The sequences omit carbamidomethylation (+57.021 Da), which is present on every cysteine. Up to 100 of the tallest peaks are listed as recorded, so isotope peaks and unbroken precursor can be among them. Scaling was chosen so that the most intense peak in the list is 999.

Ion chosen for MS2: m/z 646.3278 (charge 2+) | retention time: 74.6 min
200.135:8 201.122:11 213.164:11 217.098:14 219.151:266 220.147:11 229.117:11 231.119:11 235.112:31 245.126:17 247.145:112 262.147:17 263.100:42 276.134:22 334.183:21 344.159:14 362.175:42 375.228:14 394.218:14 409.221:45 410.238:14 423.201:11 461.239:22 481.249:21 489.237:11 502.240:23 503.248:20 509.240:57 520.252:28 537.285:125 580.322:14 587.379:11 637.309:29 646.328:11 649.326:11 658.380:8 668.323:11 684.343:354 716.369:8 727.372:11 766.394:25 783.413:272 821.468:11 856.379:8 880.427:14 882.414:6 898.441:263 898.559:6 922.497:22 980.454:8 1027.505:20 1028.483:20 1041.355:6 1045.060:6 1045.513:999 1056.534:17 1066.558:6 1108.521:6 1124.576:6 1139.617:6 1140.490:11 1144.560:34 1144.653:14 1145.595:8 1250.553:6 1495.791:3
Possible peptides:
#1 FVFDVFQFSR | 0.99
Mods: none
Precursor mass error: +1.0 ppm
Share of listed intensity explained: 84%
Stretches of unproven order: S9-R10
Assignments:
mz,ion
262.147,y2
409.221,y3
537.285,y4
684.343,y5
783.413,y6
898.441,y7
1045.513,y8
1144.560,y9
247.145,b2
394.218,b3
509.240,b4
245.126,y2-NH3
520.252,y4-NH3
766.394,y6-NH3
880.427,y7-H2O
1027.505,y8-H2O
1028.483,y8-NH3
219.151,a2
646.328,precursor 2+
263.100,int(FD)
276.134,int(FQ)
423.201,int(FQF)
461.239,int(VFDV)

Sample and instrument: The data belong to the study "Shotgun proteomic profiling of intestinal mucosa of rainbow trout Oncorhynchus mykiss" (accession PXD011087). Sample species: Oncorhynchus mykiss. Recorded for this sample: material: posterior intestinal mucosa; treatment: Yersinia ruckeri biotype 1 (CSF007-82) bath exposure; time: 3 days post exposure; extract: FASP tryptic digest. The digesting enzyme was trypsin. The instrument used was TripleTOF 5600.